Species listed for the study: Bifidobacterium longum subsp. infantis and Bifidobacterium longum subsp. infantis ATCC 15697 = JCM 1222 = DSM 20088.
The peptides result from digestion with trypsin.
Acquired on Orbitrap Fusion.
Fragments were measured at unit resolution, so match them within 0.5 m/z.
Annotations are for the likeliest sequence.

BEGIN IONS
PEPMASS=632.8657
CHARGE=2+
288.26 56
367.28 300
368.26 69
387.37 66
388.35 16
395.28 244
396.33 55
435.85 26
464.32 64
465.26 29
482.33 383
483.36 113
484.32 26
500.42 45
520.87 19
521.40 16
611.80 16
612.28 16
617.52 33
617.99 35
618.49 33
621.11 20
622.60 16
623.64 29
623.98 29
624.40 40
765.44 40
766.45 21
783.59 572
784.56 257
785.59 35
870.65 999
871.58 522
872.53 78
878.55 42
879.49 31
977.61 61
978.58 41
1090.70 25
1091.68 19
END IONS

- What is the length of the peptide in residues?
  12 residues in total.

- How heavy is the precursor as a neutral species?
  In daltons, 1263.717, from (m/z − 1.00728) × 2.

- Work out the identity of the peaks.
  288.26 y2 +LR; 387.37 y3 +V; 500.42 y4 +L; 783.59 y7 +PDA; 870.65 y8 +S; 435.85 y8 2+; 395.28 b4; 482.33 b5 +S; 765.44 b8 +PDA; 878.55 b9 +L; 977.61 b10 +V; 1090.70 b11 +L; 464.32 b5-H2O; 367.28 a4; 623.98 prec-H2O 2+; 388.35 y3 iso1; 396.33 b4 iso1; 784.56 y7 iso1; 871.58 y8 iso1; 879.49 b9 iso1; 978.58 b10 iso1; 1091.68 b11 iso1

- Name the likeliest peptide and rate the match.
  (pyro)-QLGISPDALVLR (99%)

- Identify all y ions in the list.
  y2, y3, y4, y7 and y8.

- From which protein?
  CTP synthase (pyrG, Q8G5X7, Bifidobacterium longum), residues 212 to 223.

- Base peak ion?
  Ion: y8. m/z: 870.65. Corresponds to the last 8 residues (SPDALVLR), charge 1+.

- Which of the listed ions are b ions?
  b4, b5, b8, b9, b10 and b11.